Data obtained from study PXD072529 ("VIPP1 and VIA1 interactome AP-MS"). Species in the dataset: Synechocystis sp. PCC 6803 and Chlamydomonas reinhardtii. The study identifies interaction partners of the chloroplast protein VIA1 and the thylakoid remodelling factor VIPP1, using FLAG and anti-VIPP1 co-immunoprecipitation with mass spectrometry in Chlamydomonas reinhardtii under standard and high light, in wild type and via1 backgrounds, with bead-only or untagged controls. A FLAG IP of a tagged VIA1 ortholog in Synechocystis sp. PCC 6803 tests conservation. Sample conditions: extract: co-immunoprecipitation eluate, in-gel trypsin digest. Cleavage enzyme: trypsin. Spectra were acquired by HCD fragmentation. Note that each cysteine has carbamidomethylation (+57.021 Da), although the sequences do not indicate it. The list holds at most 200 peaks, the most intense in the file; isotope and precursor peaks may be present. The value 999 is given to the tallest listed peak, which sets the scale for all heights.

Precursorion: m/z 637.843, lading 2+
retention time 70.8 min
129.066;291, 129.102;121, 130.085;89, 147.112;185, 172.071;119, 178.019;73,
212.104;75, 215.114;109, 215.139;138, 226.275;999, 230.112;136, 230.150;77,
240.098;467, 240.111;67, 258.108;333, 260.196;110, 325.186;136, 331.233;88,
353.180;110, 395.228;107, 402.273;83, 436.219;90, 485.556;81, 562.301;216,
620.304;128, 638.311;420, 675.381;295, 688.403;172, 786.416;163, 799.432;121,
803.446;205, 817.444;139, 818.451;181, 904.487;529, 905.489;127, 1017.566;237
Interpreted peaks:
- 147.112: y1 +K
- 260.196: y2 +L
- 331.233: y3 +A
- 402.273: y4 +A
- 562.301: y5 +C
- 675.381: y6 +L
- 803.446: y7 +Q
- 904.487: y8 +T
- 1017.566: y9 +L
- 258.108: b2 +EQ
- 129.102: y1-H2O
- 130.085: y1-NH3
- 786.416: y7-NH3
- 240.098: b2-H2O
- 353.180: b3-H2O
- 230.112: a2
- 215.139: int LT
- 905.489: y8 isotope
Best hit: EQLTQLCAALK (very high)
Mods: only the fixed ones; Formula: C54H95N15O18S; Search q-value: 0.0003; Observed mass: 1273.671 Da